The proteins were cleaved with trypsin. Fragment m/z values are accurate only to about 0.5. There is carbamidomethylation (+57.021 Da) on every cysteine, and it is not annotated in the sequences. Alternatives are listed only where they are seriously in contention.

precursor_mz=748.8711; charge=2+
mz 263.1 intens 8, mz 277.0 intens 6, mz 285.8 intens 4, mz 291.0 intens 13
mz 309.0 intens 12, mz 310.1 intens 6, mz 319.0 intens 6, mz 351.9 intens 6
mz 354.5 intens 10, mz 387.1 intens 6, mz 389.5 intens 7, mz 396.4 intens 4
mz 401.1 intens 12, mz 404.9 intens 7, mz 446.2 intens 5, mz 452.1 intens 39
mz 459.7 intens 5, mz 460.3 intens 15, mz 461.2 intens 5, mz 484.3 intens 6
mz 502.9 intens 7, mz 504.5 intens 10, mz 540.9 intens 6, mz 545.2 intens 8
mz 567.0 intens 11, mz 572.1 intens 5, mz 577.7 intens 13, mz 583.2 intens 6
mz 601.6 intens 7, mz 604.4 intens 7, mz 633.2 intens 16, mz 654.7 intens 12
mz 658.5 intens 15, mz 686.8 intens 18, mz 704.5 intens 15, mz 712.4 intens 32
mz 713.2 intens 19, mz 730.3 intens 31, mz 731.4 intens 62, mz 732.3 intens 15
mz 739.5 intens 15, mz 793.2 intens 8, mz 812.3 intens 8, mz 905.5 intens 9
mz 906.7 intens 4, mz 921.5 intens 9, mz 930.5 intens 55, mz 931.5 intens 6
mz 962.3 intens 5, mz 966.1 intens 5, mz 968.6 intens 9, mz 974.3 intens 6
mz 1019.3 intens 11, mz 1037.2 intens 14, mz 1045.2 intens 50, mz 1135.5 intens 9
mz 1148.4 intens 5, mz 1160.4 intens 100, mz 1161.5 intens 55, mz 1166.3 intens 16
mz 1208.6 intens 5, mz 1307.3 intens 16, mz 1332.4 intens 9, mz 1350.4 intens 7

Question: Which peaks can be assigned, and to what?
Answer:
* 460.3 = y4
* 930.5 = y8
* 1045.2 = y9
* 1160.4 = y10
* 1307.3 = y11
* 452.1 = b3
* 567.0 = b4
* 1037.2 = b8
* 1166.3 = b9
* 1350.4 = b11
* 319.0 = b2-H2O
* 793.2 = b6-H2O
* 1019.3 = b8-H2O
* 1148.4 = b9-H2O
* 1332.4 = b11-H2O
* 309.0 = a2
* 739.5 = parent-H2O++
* 461.2 = y4 13C
* 931.5 = y8 13C
* 1161.5 = y10 13C

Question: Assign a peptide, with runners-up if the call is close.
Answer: [Acetyl]-FFDDPM[Oxidation]LLELAK, 85%

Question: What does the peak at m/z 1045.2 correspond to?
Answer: m/z 1045.2 is due to y9, that is, the last 9 residues (DPMLLELAK), charge 1+.

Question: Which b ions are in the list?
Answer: b3, b4, b8, b9 and b11.

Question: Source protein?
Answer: 116 kDa U5 small nuclear ribonucleoprotein component (EFTUD2, Q15029), residues 952 to 963.